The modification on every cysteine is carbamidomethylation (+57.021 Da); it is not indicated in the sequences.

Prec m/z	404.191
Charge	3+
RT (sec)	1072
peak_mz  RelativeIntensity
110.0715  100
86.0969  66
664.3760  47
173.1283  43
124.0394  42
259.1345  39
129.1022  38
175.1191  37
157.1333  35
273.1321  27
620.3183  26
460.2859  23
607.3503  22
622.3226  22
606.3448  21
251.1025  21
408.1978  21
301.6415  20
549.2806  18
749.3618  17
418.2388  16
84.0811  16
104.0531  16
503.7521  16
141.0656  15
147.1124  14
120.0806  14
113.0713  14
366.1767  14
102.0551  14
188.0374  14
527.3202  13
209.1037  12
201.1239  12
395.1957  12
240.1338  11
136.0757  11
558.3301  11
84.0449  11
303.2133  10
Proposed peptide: GM(+15.99)GSIEAMDRK
Probability correct: 99%
Mods: oxidation on M2; Chemical formula: C47H83N15O18S2; Bond coverage: 7 of 10; Taxon: Nasonia vitripennis
Ions assigned: 147.1124 -> y1; 303.2133 -> y2; 418.2388 -> y3; 549.2806 -> y4; 620.3183 -> y5; 749.3618 -> y6; 503.7521 -> y9^2+; 129.1022 -> y1-H2O; 366.1767 -> y6-H2O^2+; 141.0656 -> b2-CH4SO; 84.0449 -> imm. E-H2O; 84.0811 -> imm. K-NH3; 86.0969 -> imm. L/I; 102.0551 -> imm. E; 104.0531 -> imm. M

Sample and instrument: Sample: Nasonia vitripennis. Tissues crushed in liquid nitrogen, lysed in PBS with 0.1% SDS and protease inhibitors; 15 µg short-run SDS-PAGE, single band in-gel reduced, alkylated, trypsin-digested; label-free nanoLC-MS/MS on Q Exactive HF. Proteolysis was carried out with trypsin. Source instrument: Q Exactive HF.